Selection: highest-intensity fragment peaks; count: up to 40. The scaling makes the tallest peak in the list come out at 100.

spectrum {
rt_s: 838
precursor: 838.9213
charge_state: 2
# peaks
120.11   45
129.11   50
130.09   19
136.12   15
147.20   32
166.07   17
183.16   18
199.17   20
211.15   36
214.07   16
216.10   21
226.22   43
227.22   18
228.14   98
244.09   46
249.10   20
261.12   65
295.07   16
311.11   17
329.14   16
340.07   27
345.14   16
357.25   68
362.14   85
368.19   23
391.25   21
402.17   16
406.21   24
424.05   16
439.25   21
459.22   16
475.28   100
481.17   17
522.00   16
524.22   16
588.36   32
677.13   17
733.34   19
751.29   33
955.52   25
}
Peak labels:
mz,ion
120.11,immonium F
129.11,y1-H2O+
136.12,immonium Y
147.20,y1+
211.15,b2-NH3+
228.14,b2+
244.09,y2-NH3+
261.12,y2+
329.14,a3+
340.07,b3-NH3+
345.14,y3-NH3+
357.25,b3+
362.14,y3+
475.28,y4+
588.36,y5+
733.34,y6-H2O+
751.29,y6+
955.52,y8+
Possible sequences:
* LNEFM[+15.9949]AGFYIITNK (confidence 0.99)
Chemical formula: C78H117N17O22S
Share of listed intensity explained: 65%
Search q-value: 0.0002
Order taken from the database: L1-N2, F4-A6, G7-F8

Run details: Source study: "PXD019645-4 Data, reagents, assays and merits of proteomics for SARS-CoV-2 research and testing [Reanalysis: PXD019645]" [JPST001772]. Cell lysates digested, fractionated, analysed by LC-MS/MS on an Orbitrap Fusion Lumos. The digestion used trypsin. The instrument used was Orbitrap Fusion Lumos. Fragment tolerance: 0.5 m/z.